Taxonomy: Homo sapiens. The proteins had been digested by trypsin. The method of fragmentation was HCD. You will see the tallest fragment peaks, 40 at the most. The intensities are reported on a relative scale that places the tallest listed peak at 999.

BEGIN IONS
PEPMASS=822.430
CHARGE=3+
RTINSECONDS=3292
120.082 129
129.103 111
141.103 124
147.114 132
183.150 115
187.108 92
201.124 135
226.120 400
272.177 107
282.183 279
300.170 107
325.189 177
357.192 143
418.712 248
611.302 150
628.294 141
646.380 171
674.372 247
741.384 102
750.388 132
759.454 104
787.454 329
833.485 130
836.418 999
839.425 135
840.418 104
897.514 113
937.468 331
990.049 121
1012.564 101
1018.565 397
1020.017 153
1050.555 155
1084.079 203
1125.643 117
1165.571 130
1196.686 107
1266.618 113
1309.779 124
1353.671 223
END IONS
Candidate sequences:
* IWGLGFLPQVSTDLTPQTFSEK as its M+1 isotope (confidence 0.90)
Mods: none
Monoisotopic mass: 2463.2686 Da
Intensity explained: 65%
Organism: Homo sapiens
Order taken from the database: I1-W2, L4-F6, P8-Q9, P16-Q17, T18-E21
Fragment assignments: y7 at 836.42, internal PQ at 226.12, y8 at 937.47, b7 at 787.45, y7(2+) at 418.71, b6 at 674.37, y12 at 1353.67, internal PQV at 325.19, y9 at 1050.56, y5 at 611.30, b3 at 357.19, internal PQVSTD at 628.29, y15(2+) at 839.43, y1 at 147.11, y10 at 1165.57, Imm-F at 120.08, y11 at 1266.62, y1-H2O at 129.10, b2 at 300.17, a2 at 272.18, a7 at 759.45, b9 at 1012.56, internal VS at 187.11